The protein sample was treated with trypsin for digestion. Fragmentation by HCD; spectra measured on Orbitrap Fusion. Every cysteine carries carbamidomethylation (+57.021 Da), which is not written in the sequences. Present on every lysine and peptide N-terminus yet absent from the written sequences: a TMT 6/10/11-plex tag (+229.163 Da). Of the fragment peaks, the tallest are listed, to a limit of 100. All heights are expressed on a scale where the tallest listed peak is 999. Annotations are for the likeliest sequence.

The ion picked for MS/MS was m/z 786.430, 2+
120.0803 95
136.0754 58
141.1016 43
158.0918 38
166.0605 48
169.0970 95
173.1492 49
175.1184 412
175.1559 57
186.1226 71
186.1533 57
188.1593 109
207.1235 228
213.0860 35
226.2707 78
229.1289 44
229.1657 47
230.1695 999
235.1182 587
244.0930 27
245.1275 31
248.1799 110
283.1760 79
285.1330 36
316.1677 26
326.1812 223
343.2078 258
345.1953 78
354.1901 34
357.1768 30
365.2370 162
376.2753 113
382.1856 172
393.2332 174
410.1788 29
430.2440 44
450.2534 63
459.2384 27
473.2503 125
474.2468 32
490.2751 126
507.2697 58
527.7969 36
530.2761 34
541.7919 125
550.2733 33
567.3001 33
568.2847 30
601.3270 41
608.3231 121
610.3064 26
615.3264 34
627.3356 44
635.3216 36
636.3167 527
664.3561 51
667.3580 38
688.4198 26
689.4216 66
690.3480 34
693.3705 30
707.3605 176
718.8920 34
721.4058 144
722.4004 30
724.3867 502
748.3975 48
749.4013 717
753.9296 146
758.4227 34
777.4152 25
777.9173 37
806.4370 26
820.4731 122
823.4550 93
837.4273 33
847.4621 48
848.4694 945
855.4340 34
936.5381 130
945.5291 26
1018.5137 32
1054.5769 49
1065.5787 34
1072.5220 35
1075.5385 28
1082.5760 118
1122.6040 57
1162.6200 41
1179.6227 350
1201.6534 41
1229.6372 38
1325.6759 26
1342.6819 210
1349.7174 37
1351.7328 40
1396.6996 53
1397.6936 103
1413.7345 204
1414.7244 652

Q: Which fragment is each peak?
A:
175.12,y1 +R
343.21,y3 +PA
490.28,y4 +F
627.34,y5 +H
724.39,y6 +P
823.46,y7 +V
936.54,y8 +L
1065.58,y9 +E
1122.60,y10 +G
1179.62,y11 +G
393.23,b1 +Y
450.25,b2 +G
507.27,b3 +G
636.32,b4 +E
749.40,b5 +L
848.47,b6 +V
945.53,b7 +P
1082.58,b8 +H
541.79,b8++
1229.64,b9 +F
615.33,b9++
158.09,y1-NH3
229.13,y2-NH3
326.18,y3-NH3
473.25,y4-NH3
610.31,y5-NH3
707.36,y6-NH3
365.24,a1
608.32,a4
721.41,a5
820.47,a6
1201.65,a9
777.42,precursor-H2O++
777.92,precursor-NH3++
141.10,internal PA-CO
169.10,internal PA
207.12,internal PH-CO
235.12,internal PH
244.09,internal GGE
245.13,internal FP
285.13,internal HF
357.18,internal GGEL
382.19,internal PHF
550.27,internal PHFPA
120.08,immonium F
136.08,immonium Y
230.17,cleaved tag

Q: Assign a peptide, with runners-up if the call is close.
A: {"YGGELVPHFPAR": 0.99}

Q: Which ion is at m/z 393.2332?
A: m/z 393.2332 is b1: the first residue (Y), charge 1+.

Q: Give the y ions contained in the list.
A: y1, y3, y4, y5, y6, y7, y8, y9, y10 and y11.